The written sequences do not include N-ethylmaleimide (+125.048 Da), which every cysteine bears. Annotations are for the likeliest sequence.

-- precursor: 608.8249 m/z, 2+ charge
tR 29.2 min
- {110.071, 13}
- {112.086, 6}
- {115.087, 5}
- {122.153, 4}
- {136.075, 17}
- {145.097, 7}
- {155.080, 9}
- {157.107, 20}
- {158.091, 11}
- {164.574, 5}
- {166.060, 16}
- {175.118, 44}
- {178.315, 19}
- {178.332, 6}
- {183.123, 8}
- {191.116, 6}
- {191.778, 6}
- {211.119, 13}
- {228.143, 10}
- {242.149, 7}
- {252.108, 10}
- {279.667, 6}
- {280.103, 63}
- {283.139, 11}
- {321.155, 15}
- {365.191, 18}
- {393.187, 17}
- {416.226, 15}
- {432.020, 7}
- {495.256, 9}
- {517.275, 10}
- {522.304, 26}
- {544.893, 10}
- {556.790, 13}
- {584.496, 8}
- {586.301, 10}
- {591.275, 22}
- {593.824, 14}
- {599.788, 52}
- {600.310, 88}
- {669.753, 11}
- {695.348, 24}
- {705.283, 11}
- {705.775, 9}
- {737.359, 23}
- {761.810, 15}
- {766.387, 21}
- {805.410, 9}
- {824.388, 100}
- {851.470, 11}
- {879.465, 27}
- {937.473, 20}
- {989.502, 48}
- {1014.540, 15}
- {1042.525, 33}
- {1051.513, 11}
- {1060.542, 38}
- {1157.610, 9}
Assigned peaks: 112.086 [imm R-NH3], 136.075 [imm Y], 157.107 [y(1)-H2O], 158.091 [y(1)-NH3], 175.118 [y(1)], 211.119 [b(2)-NH3], 228.143 [b(2)], 321.155 [y(2)-NH3], 495.256 [y(9) 2+], 522.304 [y(4)], 600.310 [p-NH3 2+], 695.348 [b(7)], 766.387 [b(8)], 805.410 [y(7)], 851.470 [a(9)], 879.465 [b(9)], 989.502 [y(9)], 1014.540 [a(10)], 1042.525 [b(10)], 1060.542 [y(10)]
Candidate sequences:
- RAPSPGEALYR (99%)
Mods: none
Monoisotopic mass: 1215.6360 Da
Explained intensity: 45%
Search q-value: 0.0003
Neutral mass: 1215.635 Da
Stretches of unproven order: P3-S4, P5-E7

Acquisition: Species in the dataset: Yarrowia lipolytica and Rhodotorula toruloides. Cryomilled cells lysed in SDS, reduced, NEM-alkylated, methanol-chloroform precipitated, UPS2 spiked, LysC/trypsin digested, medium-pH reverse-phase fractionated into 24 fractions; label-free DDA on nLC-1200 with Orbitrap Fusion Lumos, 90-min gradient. The sample: strain: IFO0880; material: cells; method: label-free data-dependent acquisition, Orbitrap Fusion Lumos. Digestion was done with trypsin. Fragmentation mode: HCD.